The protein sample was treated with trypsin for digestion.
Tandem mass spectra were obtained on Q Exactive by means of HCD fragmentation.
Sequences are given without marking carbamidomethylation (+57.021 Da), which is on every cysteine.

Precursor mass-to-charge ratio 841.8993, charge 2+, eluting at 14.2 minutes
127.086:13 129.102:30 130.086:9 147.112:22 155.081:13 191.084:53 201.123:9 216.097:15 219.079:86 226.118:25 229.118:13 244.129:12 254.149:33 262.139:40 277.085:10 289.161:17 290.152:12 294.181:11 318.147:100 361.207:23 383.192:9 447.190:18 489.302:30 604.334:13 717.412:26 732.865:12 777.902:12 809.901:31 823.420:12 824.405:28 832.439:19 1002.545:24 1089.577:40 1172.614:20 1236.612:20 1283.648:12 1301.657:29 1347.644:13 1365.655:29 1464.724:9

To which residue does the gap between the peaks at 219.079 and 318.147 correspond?
The interval measures 99.068 and matches valine (V), residue mass 99.068.

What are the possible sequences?
M[Oxidation]AVEM[Oxidation]SGLDLDKVDK
Estimated probability: 99%

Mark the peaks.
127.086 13 unknown
129.102 30 y1-H2O
130.086 9 y1-NH3
147.112 22 y1
155.081 13 b2-CH4SO
191.084 53 a2
201.123 9 internal VE-CO
216.097 15 unknown
219.079 86 b2
226.118 25 unknown
229.118 13 internal VE
244.129 12 y2-H2O
254.149 33 b3-CH4SO
262.139 40 y2
277.085 10 internal EM[Oxidation]
289.161 17 unknown
290.152 12 a3
294.181 11 unknown
318.147 100 b3
361.207 23 y3
383.192 9 b4-CH4SO
447.190 18 b4
489.302 30 y4
604.334 13 y5
717.412 26 y6
732.865 12 y13^2
777.902 12 unknown
809.901 31 precursor-CH4SO^2
823.420 12 unknown
824.405 28 unknown
832.439 19 y7
1002.545 24 y9
1089.577 40 y10
1172.614 20 y11-CH4SO
1236.612 20 y11
1283.648 12 unknown
1301.657 29 y12-CH4SO
1347.644 13 y12-H2O
1365.655 29 y12
1464.724 9 y13